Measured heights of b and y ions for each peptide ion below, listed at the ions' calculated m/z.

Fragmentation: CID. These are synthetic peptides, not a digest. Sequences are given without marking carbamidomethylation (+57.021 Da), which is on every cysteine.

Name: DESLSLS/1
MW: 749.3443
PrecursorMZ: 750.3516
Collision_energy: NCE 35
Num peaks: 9
245.077 30 b2
306.166 10 y3
332.109 40 b3
419.250 30 y4
445.193 90 b4
506.282 70 y5
532.225 290 b5
635.325 50 y6
645.309 999 b6

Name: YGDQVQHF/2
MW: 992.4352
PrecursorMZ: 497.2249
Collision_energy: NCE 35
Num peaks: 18
166.086 144 y1
221.092 217 b2
265.640 12 y4^2
303.145 349 y2
329.669 24 y5^2
336.119 205 b3
387.182 48 y6^2
414.685 999 b7^2
415.693 193 y7^2
431.204 313 y3
464.178 205 b4
530.272 409 y4
563.246 193 b5
658.331 169 y5
691.305 144 b6
773.358 397 y6
828.363 156 b7
830.379 337 y7

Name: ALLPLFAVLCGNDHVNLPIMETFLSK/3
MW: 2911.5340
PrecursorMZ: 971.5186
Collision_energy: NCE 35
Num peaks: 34
298.213 12 b3
508.349 24 b5
533.286 36 y9^2
589.828 12 y10^2
595.345 12 y5
655.418 36 b6
724.388 24 y6
726.455 24 b7
810.932 24 b15^2
822.427 24 y14^2
825.523 59 b8
855.428 48 y7
867.953 71 b16^2
879.448 36 y15^2
907.959 155 y16^2
924.495 214 b17^2
938.607 71 b9
987.974 214 y17^2
1029.564 12 b19^2
1044.516 238 y18^2
1065.565 214 y9
1094.050 190 y19^2
1095.084 36 b20^2
1098.638 36 b10
1129.569 202 y20^2
1155.659 12 b11
1159.605 24 b21^2
1178.649 36 y10
1203.103 190 y21^2
1259.645 48 y22^2
1292.692 24 y11
1308.172 999 y23^2
1340.205 36 b24^2
1364.714 71 y24^2

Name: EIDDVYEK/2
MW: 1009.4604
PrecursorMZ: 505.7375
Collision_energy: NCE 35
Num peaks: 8
147.113 50 y1
243.134 30 b2
276.155 180 y2
384.674 60 y6^2
439.219 999 y3
538.287 300 y4
653.314 200 y5
768.341 350 y6

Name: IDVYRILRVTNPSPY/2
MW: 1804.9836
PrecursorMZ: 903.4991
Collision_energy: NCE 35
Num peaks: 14
279.134 40 y2
463.219 20 y4
647.351 20 b5
658.378 20 y11^2
672.393 50 b11^2
739.909 20 y12^2
764.436 40 b13^2
789.444 999 y13^2
812.962 60 b14^2
846.957 10 y14^2
873.519 30 b7
933.479 20 y8
1046.563 20 y9
1159.647 40 y10

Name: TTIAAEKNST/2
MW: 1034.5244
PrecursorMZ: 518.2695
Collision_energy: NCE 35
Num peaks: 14
207.098 45 y2
387.224 182 b4
415.224 45 b8^2
449.235 545 y4
458.261 272 b5
458.740 999 b9^2
467.746 136 y9^2
578.278 454 y5
587.304 136 b6
649.315 636 y6
715.398 91 b7
720.352 227 y7
829.441 272 b8
916.473 318 b9

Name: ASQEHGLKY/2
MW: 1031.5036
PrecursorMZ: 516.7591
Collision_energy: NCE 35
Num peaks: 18
159.076 22 b2
182.081 79 y1
240.644 11 y4^2
287.135 11 b3
310.176 247 y2
416.178 56 b4
423.260 34 y3
426.222 449 b8^2
437.725 112 y7^2
480.282 236 y4
481.241 370 y8^2
553.237 157 b5
610.258 79 b6
617.341 236 y5
723.342 999 b7
746.383 135 y6
851.437 180 b8
874.442 67 y7

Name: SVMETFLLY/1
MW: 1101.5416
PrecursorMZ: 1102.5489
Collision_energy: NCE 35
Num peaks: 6
447.191 19 b4
548.238 19 b5
695.307 94 b6
808.391 415 b7
916.448 38 y7
921.475 999 b8

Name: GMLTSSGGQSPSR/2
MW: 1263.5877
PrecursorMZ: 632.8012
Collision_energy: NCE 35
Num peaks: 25
189.069 40 b2
262.151 20 y2
302.153 120 b3
344.672 10 y7^2
359.204 500 y3
388.188 20 y8^2
403.201 350 b4
431.704 20 y9^2
446.236 709 y4
482.228 330 y10^2
490.233 160 b5
538.770 579 y11^2
574.294 120 y5
577.265 210 b6
604.290 280 y12^2
688.337 879 y7
691.308 40 b8
775.369 999 y8
819.367 290 b9
862.401 889 y9
906.399 270 b10
963.449 579 y10
1003.451 60 b11
1076.533 80 y11
1090.483 50 b12

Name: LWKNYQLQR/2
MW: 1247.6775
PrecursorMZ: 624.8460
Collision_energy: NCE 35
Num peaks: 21
272.664 130 y4^2
300.171 210 b2
303.178 70 y2
354.195 10 y5^2
411.217 20 y6^2
416.262 110 y3
417.219 30 b6^2
428.266 40 b3
473.761 20 b7^2
475.264 869 y7^2
537.790 50 b8^2
542.309 180 b4
544.320 200 y4
568.304 300 y8^2
705.372 70 b5
707.383 360 y5
821.426 999 y6
833.430 50 b6
946.515 40 b7
949.521 450 y7
1074.573 50 b8

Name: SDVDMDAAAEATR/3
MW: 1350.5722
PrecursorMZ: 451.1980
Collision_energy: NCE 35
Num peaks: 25
175.119 355 y1
203.066 244 b2
238.627 67 y4^2
274.145 355 y5^2
276.167 133 y2
302.135 133 b3
309.664 200 y6^2
345.182 133 y7^2
347.204 711 y3
402.696 999 y8^2
417.162 178 b4
468.216 67 y9^2
476.246 955 y4
525.730 178 y10^2
547.283 688 y5
548.202 333 b5
575.264 577 y11^2
618.321 333 y6
632.777 89 y12^2
663.229 155 b6
689.358 44 y7
734.266 533 b7
804.385 67 y8
805.303 910 b8
876.340 200 b9

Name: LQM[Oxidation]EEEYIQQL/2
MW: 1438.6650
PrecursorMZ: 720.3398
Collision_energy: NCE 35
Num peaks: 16
242.150 130 b2
260.160 110 y2
388.219 360 y3
389.185 60 b3
501.303 210 y4
518.228 50 b4
647.271 250 b5
664.366 529 y5
776.313 599 b6
793.409 180 y6
922.452 60 y7
939.376 410 b7
1051.494 60 y8
1052.460 999 b8
1180.519 360 b9
1308.578 20 b10